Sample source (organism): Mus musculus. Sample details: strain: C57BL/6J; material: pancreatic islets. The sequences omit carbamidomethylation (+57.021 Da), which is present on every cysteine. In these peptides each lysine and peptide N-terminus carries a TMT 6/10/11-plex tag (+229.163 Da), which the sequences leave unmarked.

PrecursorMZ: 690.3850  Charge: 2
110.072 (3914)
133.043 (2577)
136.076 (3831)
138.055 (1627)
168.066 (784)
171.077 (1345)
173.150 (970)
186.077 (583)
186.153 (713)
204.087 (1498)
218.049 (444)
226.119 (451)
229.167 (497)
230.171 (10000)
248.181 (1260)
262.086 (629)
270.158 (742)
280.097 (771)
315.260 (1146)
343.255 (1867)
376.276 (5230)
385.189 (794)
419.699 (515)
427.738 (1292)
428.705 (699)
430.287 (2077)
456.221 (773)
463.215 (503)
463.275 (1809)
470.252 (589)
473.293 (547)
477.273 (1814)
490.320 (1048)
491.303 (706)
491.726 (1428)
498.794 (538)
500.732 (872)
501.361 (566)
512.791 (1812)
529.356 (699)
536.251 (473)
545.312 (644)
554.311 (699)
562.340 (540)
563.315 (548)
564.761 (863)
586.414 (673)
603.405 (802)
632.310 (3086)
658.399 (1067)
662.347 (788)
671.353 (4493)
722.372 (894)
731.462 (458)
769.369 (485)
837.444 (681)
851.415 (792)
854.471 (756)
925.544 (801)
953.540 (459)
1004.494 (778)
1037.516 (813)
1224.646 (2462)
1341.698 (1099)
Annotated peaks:
376.276 y1 +K
491.303 y2 +N(+0.98)
562.340 y3 +A
722.372 y4 +C
851.415 y5 +E
1037.516 y7 +SV
343.255 b1 +L
430.287 b2 +S
529.356 b3 +V
658.399 b4 +E
1004.494 b7 +CAN(+0.98)
473.293 y2-H2O
545.312 y3-NH3
315.260 a1
501.361 a3
133.043 imm C(cam)
230.171 intact tag
Interpretation: LSVECAN(+0.98)K (99%)
Protein: Synaptophysin (Syp, Q62277) | Observed mass: 1378.755 Da